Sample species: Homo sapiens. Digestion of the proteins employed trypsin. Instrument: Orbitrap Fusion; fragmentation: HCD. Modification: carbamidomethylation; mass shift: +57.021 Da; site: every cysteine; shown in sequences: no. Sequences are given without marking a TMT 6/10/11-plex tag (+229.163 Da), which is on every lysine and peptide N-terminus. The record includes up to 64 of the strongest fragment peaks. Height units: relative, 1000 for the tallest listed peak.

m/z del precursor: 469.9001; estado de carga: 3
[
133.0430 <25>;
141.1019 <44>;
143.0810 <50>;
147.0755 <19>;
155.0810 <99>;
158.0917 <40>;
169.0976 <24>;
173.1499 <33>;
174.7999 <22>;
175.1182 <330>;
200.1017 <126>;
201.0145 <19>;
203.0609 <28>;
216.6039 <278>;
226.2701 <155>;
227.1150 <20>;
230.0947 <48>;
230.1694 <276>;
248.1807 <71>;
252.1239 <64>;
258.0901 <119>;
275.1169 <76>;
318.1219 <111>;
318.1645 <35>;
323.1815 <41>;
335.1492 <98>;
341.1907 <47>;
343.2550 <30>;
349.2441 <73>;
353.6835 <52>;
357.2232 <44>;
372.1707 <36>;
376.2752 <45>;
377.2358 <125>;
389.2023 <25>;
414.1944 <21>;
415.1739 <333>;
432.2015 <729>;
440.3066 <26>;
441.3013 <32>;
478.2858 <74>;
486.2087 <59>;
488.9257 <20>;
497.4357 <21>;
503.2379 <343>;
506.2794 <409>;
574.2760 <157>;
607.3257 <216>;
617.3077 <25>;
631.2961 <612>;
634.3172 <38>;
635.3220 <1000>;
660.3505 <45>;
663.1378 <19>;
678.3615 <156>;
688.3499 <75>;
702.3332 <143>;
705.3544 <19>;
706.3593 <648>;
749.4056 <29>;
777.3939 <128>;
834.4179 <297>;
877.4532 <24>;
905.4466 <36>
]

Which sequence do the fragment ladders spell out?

The 3+ precursor at m/z 469.9001 corresponds to a neutral mass of 1406.678 Da.

y-ion series, C-terminus onward, starting at 19.018 (water plus a proton):
y1 175.1182: +156.1004 = R
y2 335.1492: +160.0310 = C(+57.02)
y3 432.2015: +97.0523 = P
y4 503.2379: +71.0364 = A
y5 574.2760: +71.0381 = A
y6 631.2961: +57.0201 = G
y7 702.3332: +71.0371 = A
MH+ minus the last y ion: 705.35 = a gap, not read here

From the N-terminus, the b series, with one proton (1.007) as its origin:
b1 377.2358: +376.2285 = F with the terminal +229.16
b2 506.2794: +129.0436 = E
b3 635.3220: +129.0426 = E
b4 706.3593: +71.0373 = A
b5 777.3939: +71.0346 = A
b6 834.4179: +57.0240 = G
b7 905.4466: +71.0287 = A

Matched peptide: FEEAAGAAPCR. Calculated mass: 1406.682 Da.

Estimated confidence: 99%
Marked peaks: 175.1182 y_1; 335.1492 y_2; 432.2015 y_3; 216.6039 y_3++; 503.2379 y_4; 252.1239 y_4++; 574.2760 y_5; 631.2961 y_6; 702.3332 y_7; 377.2358 b_1; 506.2794 b_2; 635.3220 b_3; 706.3593 b_4; 777.3939 b_5; 834.4179 b_6; 905.4466 b_7; 158.0917 y_1-NH3; 318.1219 y_2-NH3; 415.1739 y_3-NH3; 486.2087 y_4-NH3; 617.3077 b_3-H2O; 688.3499 b_4-H2O; 349.2441 a_1; 478.2858 a_2; 607.3257 a_3; 678.3615 a_4; 749.4056 a_5; 877.4532 a_7; 141.1019 int. AP-CO; 143.0810 int. AA; 169.0976 int. AP; 200.1017 int. AAG; 230.0947 int. PC-CO; 258.0901 int. PC; 133.0430 C(cam) immonium; 230.1694 intact tag